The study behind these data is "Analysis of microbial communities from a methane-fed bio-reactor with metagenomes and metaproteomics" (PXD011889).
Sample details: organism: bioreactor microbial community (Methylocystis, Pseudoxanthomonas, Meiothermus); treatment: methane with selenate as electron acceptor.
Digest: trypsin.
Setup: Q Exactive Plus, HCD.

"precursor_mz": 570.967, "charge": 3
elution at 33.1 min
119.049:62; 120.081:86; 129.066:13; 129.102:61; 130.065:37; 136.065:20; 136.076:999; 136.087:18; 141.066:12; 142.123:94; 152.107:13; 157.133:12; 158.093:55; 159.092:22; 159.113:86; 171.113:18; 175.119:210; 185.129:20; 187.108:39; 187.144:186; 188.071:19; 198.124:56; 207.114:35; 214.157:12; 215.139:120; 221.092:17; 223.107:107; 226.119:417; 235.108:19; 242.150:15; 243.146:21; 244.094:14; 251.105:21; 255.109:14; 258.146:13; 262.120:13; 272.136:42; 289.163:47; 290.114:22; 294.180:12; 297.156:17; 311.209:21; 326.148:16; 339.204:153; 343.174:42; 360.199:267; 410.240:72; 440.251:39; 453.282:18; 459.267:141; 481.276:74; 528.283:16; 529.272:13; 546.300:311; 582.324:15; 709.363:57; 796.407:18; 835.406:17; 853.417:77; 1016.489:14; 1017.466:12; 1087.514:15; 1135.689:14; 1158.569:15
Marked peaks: y1 +R 175.119, y2 +N 289.163, y3 +A 360.199, y4 +V 459.267, y5 +S 546.300, y6 +Y 709.363, y8 +GS 853.417, b2 +LT 215.139, b4 +PQ 440.251, y1-NH3 158.093, y2-NH3 272.136, y3-NH3 343.174, y5-NH3 529.272, y8-H2O 835.406, b3-H2O 294.180, a2 187.144, SV-CO internal 159.113, VA internal 171.113, SV internal 187.108, PQ-CO internal 198.124, QI-CO internal 214.157, SY-CO internal 223.107, PQ internal 226.119, QI internal 242.150, SY internal 251.105, SVA internal 258.146, PQI internal 339.204, imm F 120.081, imm Y 136.076
Assignment: LTPQISAFGSYSVANR (99%)
Formula: C76H119N21O24; Intensity explained: 80%; Backbone bonds with an ion: 9 of 15; Measured neutral mass: 1709.879 Da